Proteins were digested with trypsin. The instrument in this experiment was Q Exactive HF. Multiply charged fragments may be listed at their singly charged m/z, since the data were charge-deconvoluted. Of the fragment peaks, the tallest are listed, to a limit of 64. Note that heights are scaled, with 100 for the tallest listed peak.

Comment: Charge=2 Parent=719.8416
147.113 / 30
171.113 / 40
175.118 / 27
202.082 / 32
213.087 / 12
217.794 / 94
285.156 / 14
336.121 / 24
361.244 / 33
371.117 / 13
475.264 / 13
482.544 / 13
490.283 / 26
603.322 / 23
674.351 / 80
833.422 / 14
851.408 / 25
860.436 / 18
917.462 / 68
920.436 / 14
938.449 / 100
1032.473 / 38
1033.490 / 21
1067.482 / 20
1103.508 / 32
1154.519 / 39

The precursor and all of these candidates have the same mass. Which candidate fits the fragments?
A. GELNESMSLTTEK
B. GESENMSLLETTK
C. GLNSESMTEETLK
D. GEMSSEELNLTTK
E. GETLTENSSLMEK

C (GLNSESMTEETLK). Match counts for b and y ions: 1 for A, 1 for B, 9 for C, 1 for D and 2 for E.

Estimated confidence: very high
Identified fragments: 147.113 -> y1; 171.113 -> b2; 202.082 -> int NS; 285.156 -> b3; 361.244 -> y3; 490.283 -> y4; 851.408 -> y7; 920.436 -> y8-H2O; 938.449 -> y8; 1067.482 -> y9; 1154.519 -> y10